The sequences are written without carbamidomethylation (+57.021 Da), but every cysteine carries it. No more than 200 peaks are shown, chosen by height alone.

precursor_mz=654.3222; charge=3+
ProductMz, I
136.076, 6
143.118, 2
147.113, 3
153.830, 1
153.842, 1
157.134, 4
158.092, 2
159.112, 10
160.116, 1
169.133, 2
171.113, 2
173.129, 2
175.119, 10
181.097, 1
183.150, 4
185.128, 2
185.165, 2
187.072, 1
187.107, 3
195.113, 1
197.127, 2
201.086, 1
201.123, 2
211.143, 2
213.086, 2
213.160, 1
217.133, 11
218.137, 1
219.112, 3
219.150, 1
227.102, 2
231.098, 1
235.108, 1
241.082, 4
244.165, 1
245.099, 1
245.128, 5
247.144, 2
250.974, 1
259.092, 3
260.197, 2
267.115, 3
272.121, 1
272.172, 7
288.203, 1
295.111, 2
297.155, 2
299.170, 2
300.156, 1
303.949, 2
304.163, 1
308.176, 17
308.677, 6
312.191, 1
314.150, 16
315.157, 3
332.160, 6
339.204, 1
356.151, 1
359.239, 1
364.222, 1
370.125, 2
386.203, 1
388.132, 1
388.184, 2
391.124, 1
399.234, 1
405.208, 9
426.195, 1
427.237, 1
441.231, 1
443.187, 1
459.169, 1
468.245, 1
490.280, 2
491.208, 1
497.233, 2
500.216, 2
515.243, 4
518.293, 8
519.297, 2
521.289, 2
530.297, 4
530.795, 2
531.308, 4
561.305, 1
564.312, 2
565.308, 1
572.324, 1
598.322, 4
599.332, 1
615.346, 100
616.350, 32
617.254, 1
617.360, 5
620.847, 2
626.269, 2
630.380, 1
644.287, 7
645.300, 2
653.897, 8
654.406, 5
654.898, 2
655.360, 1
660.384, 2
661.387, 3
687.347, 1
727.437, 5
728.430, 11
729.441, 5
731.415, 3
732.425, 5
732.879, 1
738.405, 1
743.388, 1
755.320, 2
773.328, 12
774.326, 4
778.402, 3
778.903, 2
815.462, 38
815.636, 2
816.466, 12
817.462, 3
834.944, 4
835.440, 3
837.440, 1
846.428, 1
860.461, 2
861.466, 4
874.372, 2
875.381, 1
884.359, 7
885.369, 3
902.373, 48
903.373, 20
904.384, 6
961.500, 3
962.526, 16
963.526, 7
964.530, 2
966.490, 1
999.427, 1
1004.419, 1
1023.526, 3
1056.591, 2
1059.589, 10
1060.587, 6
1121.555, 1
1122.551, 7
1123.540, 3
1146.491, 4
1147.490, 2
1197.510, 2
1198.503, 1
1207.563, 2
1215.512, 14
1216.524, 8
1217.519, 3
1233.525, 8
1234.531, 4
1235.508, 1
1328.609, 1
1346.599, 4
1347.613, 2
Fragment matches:
m/z 175.119: y1 +R
m/z 304.163: y2 +E
m/z 405.208: y3 +T
m/z 518.293: y4 +L
m/z 615.346: y5 +P
m/z 308.176: y5 2+
m/z 728.430: y6 +L
m/z 815.462: y7 +S
m/z 962.526: y8 +F
m/z 1059.589: y9 +P
m/z 530.297: y9 2+
m/z 386.203: b4
m/z 515.243: b5 +E
m/z 644.287: b6 +E
m/z 773.328: b7 +E
m/z 902.373: b8 +E
m/z 999.427: b9 +P
m/z 500.216: b9 2+
m/z 1146.491: b10 +F
m/z 1233.525: b11 +S
m/z 1346.599: b12 +L
m/z 158.092: y1-NH3
m/z 388.184: y3-NH3
m/z 598.322: y5-NH3
m/z 299.170: y5-H2O 2+
m/z 521.289: y9-H2O 2+
m/z 297.155: b3-H2O
m/z 497.233: b5-H2O
m/z 755.320: b7-H2O
m/z 884.359: b8-H2O
m/z 491.208: b9-H2O 2+
m/z 1215.512: b11-H2O
m/z 1328.609: b12-H2O
m/z 874.372: a8
m/z 173.129: SL-CO internal
m/z 183.150: LP-CO internal
m/z 187.072: GE internal
m/z 201.086: EA internal
m/z 201.123: SL internal
m/z 211.143: LP internal
m/z 213.086: TE-H2O internal
m/z 217.133: PF-CO internal
m/z 227.102: EP internal
m/z 231.098: TE internal
m/z 235.108: FS internal
m/z 241.082: EE-H2O internal
m/z 245.128: PF internal
m/z 259.092: EE internal
m/z 312.191: PLT internal
m/z 314.150: PFS-H2O internal
m/z 332.160: PFS internal
m/z 370.125: EEE-H2O internal
m/z 388.132: EEE internal
m/z 441.231: PLTE internal
m/z 459.169: EAEE internal
m/z 218.137: PF-CO internal M+1
m/z 308.677: y5 2+ M+1
m/z 519.297: y4 M+1
m/z 530.795: y9 2+ M+1
m/z 616.350: y5 M+1
m/z 774.326: b7 M+1
m/z 816.466: y7 M+1
m/z 817.462: y7 M+2
m/z 875.381: a8 M+1
m/z 885.369: b8-H2O M+1
m/z 903.373: b8 M+1
m/z 904.384: b8 M+2
m/z 963.526: y8 M+1
m/z 964.530: y8 M+2
m/z 1060.587: y9 M+1
m/z 1147.490: b10 M+1
m/z 1216.524: b11-H2O M+1
m/z 1217.519: b11-H2O M+2
m/z 1234.531: b11 M+1
m/z 1347.613: b12 M+1
Rank 1: KGEAEEEEPFSLPLTER
Probability correct: 99%
Alternative assignments: none
Molecular formula: C85H133N21O32
Monoisotopic mass: 1959.9426 Da
Bonds covered: 13 of 16
Order taken from the database: K1-A4

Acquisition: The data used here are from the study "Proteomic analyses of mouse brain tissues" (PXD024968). The specimen is from Mus musculus. Protease for the digest: trypsin. The measurements used Q Exactive HF as the mass spectrometer and HCD for fragmentation.